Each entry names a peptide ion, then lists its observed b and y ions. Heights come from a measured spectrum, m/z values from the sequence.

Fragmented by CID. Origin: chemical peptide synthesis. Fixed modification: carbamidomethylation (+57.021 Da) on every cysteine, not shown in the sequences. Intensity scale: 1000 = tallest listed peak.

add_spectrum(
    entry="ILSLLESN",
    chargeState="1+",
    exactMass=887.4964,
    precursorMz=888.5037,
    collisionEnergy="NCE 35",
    ions=[(314.2074, 174, "b3"), (349.1354, 47, "y3"), (427.2915, 326, "b4"), (462.2195, 174, "y4"), (540.3755, 546, "b5"), (575.3035, 151, "y5"), (662.3356, 384, "y6"), (669.4182, 1000, "b6"), (756.4502, 768, "b7"), (775.4196, 244, "y7")]
)

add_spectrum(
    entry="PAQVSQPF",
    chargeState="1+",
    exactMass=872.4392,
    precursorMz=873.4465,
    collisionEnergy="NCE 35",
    ions=[(263.1390, 10, "y2"), (297.1557, 190, "b3"), (391.1976, 10, "y3"), (396.2242, 190, "b4"), (483.2562, 70, "b5"), (577.2980, 40, "y5"), (611.3148, 1000, "b6"), (705.3566, 30, "y6"), (708.3675, 50, "b7")]
)

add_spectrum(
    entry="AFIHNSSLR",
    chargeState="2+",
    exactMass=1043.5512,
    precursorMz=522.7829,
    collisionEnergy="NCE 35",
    ions=[(175.1190, 40, "y1"), (219.1128, 200, "b2"), (235.1315, 30, "b4++"), (288.2030, 20, "y2"), (332.1969, 50, "b3"), (357.1881, 970, "y6++"), (375.2350, 60, "y3"), (413.7301, 1000, "y7++"), (435.7271, 10, "b8++"), (462.2671, 240, "y4"), (469.2558, 260, "b4"), (487.2643, 180, "y8++"), (576.3100, 750, "y5"), (583.2987, 110, "b5"), (670.3307, 50, "b6"), (713.3689, 850, "y6"), (757.3628, 10, "b7"), (826.4530, 220, "y7"), (870.4468, 60, "b8")]
)